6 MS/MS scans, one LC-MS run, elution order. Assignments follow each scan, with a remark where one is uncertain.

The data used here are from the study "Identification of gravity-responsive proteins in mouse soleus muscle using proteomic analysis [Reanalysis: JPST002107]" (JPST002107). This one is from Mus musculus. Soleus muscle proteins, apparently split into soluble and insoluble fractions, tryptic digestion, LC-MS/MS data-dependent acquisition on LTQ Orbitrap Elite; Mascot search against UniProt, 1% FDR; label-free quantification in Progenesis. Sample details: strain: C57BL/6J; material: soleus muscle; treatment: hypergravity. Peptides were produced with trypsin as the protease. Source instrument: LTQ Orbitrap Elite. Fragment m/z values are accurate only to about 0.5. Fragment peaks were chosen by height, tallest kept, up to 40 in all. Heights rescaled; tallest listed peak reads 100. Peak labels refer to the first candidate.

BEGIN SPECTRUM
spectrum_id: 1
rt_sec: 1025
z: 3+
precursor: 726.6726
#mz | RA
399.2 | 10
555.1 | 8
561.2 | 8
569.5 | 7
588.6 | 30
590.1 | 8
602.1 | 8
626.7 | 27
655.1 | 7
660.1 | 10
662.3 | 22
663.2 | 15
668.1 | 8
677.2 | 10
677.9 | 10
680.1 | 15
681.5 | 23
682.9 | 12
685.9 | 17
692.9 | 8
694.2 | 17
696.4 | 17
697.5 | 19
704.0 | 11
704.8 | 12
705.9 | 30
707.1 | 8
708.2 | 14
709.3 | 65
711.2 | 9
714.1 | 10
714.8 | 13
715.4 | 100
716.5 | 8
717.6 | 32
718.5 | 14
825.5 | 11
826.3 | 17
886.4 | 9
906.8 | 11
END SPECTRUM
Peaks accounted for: y18+++ 588.6, y7+ 662.3, y14++ 704.8, y17++ 825.5, y6+ 561.2
Candidate peptides: {"[Carbamidomethyl]-QDDLGKGGNEESTKTGNAGSR": 0.10, "QD[Carbamidomethyl]DLGKGGNEESTKTGNAGSR": 0.10, "QDD[Carbamidomethyl]LGKGGNEESTKTGNAGSR": 0.10, "none of these": 0.70}
Same sequence; the site is what is uncertain.

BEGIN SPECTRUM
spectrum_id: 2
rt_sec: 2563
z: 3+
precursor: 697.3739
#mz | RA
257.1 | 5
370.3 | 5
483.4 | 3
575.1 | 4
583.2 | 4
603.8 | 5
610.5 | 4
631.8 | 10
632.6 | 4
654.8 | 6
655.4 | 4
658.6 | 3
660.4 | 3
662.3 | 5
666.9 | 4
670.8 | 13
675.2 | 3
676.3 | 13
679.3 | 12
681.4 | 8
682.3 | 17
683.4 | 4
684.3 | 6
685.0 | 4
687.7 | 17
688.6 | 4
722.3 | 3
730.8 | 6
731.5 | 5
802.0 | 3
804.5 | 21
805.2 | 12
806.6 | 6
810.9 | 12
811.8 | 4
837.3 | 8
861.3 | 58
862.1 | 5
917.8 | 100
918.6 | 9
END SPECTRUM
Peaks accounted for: y18++ 917.8, y17++ 861.3, y16++ 804.5, b14-H2O++ or b14-NH3++ 676.3, y13++ 631.8, y14++ 681.4, y15++ 730.8, b2+ 257.1, b3+ 370.3, b14++ 685.0, y6+ 722.3, b4+ 483.4
Candidate peptides: {"AK[Carbamidomethyl]IIFVVGGPGSGKGTQC[Carbamidomethyl]EK": 0.20, "[Carbamidomethyl]-AKIIFVVGGPGSGKGTQC[Carbamidomethyl]EK": 0.15, "none of these": 0.65}
Same sequence; the site is what is uncertain.

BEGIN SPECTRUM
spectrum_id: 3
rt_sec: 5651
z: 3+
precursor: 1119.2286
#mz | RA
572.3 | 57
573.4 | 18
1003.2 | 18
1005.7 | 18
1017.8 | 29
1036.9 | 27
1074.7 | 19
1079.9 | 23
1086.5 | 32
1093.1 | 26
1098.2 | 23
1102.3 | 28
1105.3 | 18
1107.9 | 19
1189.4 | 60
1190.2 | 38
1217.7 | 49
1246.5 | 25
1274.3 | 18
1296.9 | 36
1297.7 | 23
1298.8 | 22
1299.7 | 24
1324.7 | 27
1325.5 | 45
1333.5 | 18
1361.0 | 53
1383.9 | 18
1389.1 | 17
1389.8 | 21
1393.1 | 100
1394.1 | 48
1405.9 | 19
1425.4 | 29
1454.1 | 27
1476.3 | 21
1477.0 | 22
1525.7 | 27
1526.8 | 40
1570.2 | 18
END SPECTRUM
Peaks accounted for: b24++ 1393.1, y6+ 572.3, y22++ 1217.7, y11+ 1086.5, y24++ 1324.7, y28+++ 1036.9, y19++ 1074.7, b17++ 1005.7, y6+ M+1 573.4, y23++ 1274.3, b28++ 1570.2, b24-H2O++ 1383.9, y25++ 1389.1
Candidate peptides: {"TFTTQETITNAETAK[Carbamidomethyl]EWFLEAAKDPSAVAK": 0.15, "TFTTQETITNAE[Carbamidomethyl]TAKEWFLEAAKDPSAVAK": 0.10, "TFTTQETITNAETAKE[Carbamidomethyl]WFLEAAKDPSAVAK": 0.10, "none of these": 0.65}
Same sequence; the site is what is uncertain.

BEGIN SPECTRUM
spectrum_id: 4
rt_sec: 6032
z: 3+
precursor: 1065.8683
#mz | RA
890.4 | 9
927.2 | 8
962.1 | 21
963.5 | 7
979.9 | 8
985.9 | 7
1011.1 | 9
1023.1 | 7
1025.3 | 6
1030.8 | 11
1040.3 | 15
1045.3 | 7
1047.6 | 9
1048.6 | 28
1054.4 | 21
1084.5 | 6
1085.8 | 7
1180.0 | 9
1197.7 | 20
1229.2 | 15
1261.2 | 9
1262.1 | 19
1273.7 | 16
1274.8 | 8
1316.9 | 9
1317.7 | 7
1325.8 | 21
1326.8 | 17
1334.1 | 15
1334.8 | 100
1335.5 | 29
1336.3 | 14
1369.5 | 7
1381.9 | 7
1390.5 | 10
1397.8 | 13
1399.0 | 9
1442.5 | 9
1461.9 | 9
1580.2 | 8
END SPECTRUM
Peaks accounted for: b19++ 962.1, b11+ 1197.7, y11+ 1273.7, y25++ 1334.1, y9+ 1047.6, y11+ M+1 1274.8, y29+++ 1023.1
Candidate peptides: {"ELASQPDVDGFLVGGASLKPEFVDIINAKQ plus a calcium ion in place of two protons (+37.947 Da), site not determined": 0.40, "none of these": 0.60}

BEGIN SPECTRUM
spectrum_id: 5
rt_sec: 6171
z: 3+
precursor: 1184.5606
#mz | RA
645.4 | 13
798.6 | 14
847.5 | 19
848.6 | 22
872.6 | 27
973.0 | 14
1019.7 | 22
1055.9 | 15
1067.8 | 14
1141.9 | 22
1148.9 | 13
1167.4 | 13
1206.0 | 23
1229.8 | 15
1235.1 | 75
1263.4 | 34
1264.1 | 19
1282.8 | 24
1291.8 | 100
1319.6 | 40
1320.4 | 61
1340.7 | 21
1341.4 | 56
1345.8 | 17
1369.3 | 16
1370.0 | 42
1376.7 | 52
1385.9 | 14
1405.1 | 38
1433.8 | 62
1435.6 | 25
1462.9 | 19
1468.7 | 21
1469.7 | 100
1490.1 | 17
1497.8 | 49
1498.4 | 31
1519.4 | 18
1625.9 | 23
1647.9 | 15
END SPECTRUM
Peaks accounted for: y12+ 1376.7, y24++ 1319.6, y26++ 1405.1, y23++ 1263.4, y22++ 1206.0, y9+ 1019.7, y20++ 1141.9, y7+ 847.5, y25++ 1369.3, y31++ 1647.9
Candidate peptides: {"AEGSDVANAVLDGADC[Carbamidomethyl]IMLSGETAK[Carbamidomethyl]GDYPLEAVR": 0.20, "AEGSDVANAVLDGADC[Carbamidomethyl]IMLSGETAKGD[Carbamidomethyl]YPLEAVR": 0.10, "none of these": 0.70}
Same sequence; the site is what is uncertain.

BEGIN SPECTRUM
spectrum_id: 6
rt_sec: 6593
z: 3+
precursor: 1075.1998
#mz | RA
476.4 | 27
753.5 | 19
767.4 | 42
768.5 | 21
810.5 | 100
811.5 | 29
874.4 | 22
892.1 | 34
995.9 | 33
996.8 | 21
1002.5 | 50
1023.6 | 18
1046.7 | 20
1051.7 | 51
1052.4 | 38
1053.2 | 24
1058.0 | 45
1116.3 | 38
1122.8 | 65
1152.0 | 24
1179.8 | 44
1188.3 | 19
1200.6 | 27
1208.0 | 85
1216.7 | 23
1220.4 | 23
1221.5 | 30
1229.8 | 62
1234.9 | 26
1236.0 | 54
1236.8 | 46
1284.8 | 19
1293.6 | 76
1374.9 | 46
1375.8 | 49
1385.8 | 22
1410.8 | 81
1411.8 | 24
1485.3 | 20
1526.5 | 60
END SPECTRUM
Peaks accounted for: no ion series assigned
Candidate peptides: unidentified